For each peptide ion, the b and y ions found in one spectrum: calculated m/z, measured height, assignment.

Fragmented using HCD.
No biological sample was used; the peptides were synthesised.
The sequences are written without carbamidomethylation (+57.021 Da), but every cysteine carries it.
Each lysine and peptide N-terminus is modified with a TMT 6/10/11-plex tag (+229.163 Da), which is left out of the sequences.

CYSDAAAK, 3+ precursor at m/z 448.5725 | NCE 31
376.276 Th / 450 "y1"; 447.313 Th / 1000 "y2"; 518.350 Th / 760 "y3"; 553.264 Th / 220 "b2"; 589.387 Th / 250 "y4";
704.414 Th / 100 "y5"; 755.323 Th / 130 "b4"; 791.446 Th / 40 "y6"

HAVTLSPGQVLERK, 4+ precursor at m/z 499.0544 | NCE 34
184.118 Th / 10 "b1^2+"; 219.637 Th / 50 "b2^2+"; 266.692 Th / 20 "y2^2+"; 269.171 Th / 60 "b3^2+"; 319.695 Th / 140 "b4^2+";
367.229 Th / 160 "b1"; 376.237 Th / 20 "b5^2+"; 385.906 Th / 180 "y8^3+"; 387.755 Th / 10 "y4^2+"; 414.917 Th / 20 "y9^3+";
419.753 Th / 30 "b6^2+"; 437.290 Th / 30 "y5^2+"; 438.266 Th / 240 "b2"; 501.319 Th / 40 "y6^2+"; 529.830 Th / 230 "y7^2+";
532.377 Th / 20 "y2"; 537.335 Th / 180 "b3"; 578.356 Th / 1000 "y8^2+"; 621.872 Th / 530 "y9^2+"; 638.382 Th / 150 "b4";
678.414 Th / 150 "y10^2+"; 728.938 Th / 140 "y11^2+"; 751.466 Th / 20 "b5"; 838.498 Th / 10 "b6"

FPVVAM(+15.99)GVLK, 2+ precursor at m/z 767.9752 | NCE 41
376.276 Th / 570 "y1"; 377.239 Th / 1000 "b1"; 474.291 Th / 180 "b2"; 489.360 Th / 410 "y2"; 573.360 Th / 350 "b3";
588.428 Th / 90 "y3"; 645.450 Th / 380 "y4"; 672.428 Th / 260 "b4"; 743.465 Th / 160 "b5"; 792.485 Th / 20 "y5";
863.522 Th / 20 "y6"; 947.522 Th / 20 "b7"; 962.591 Th / 10 "y7"; 1158.712 Th / 10 "y9"

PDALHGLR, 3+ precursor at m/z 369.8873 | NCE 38
175.119 Th / 280 "y1"; 241.645 Th / 280 "y4^2+"; 288.203 Th / 40 "y2"; 298.187 Th / 10 "y5^2+"; 345.224 Th / 500 "y3";
442.250 Th / 1000 "b2"; 482.283 Th / 280 "y4"; 513.287 Th / 450 "b3"; 595.367 Th / 30 "y5"; 626.371 Th / 90 "b4";
666.405 Th / 20 "y6"; 781.432 Th / 30 "y7"

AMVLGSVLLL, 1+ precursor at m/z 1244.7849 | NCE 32
245.186 Th / 20 "y2"; 301.207 Th / 310 "b1"; 432.248 Th / 760 "b2"; 531.316 Th / 1000 "b3"; 644.400 Th / 690 "b4";
701.422 Th / 490 "b5"; 788.454 Th / 1000 "b6"; 887.522 Th / 780 "b7"; 1000.606 Th / 820 "b8"; 1113.690 Th / 300 "b9"

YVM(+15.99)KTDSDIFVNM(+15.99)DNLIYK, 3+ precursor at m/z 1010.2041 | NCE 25
376.276 Th / 333 "y1"; 539.339 Th / 1000 "y2"; 606.839 Th / 667 "b6^2+"; 652.423 Th / 667 "y3"; 707.868 Th / 1000 "b8^2+";
764.410 Th / 333 "b9^2+"; 837.944 Th / 667 "b10^2+"; 879.550 Th / 333 "y5"; 887.479 Th / 1000 "b11^2+"; 944.500 Th / 333 "b12^2+";
1075.531 Th / 333 "b14^2+"; 1189.095 Th / 667 "b16^2+"; 1245.637 Th / 333 "b17^2+"; 1255.655 Th / 333 "y8"

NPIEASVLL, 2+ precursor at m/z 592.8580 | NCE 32
132.102 Th / 101 "y1"; 245.186 Th / 652 "y2"; 344.213 Th / 188 "b1"; 554.350 Th / 696 "b3"; 683.393 Th / 449 "b4";
754.430 Th / 275 "b5"; 841.462 Th / 1000 "b6"; 940.530 Th / 797 "b7"; 1053.614 Th / 58 "b8"

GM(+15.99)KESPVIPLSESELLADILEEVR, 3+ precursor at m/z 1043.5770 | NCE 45
175.119 Th / 557 "y1"; 274.187 Th / 619 "y2"; 287.192 Th / 103 "b1"; 396.246 Th / 21 "b3^2+"; 403.230 Th / 237 "y3";
434.227 Th / 10 "b2"; 460.767 Th / 113 "b4^2+"; 504.283 Th / 278 "b5^2+"; 532.273 Th / 93 "y4"; 552.810 Th / 72 "b6^2+";
602.344 Th / 392 "b7^2+"; 645.357 Th / 165 "y5"; 658.886 Th / 175 "b8^2+"; 758.441 Th / 1000 "y6"; 791.485 Th / 10 "b3";
873.468 Th / 165 "y7"; 920.528 Th / 52 "b4"; 944.505 Th / 289 "y8"; 1007.560 Th / 52 "b5"; 1057.589 Th / 227 "y9";
1170.673 Th / 175 "y10"; 1203.681 Th / 72 "b7"; 1299.715 Th / 62 "y11"; 1316.765 Th / 41 "b8"; 1386.747 Th / 113 "y12";
1515.790 Th / 31 "y13"; 1602.822 Th / 82 "y14"; 1715.906 Th / 21 "y15"; 1812.959 Th / 82 "y16"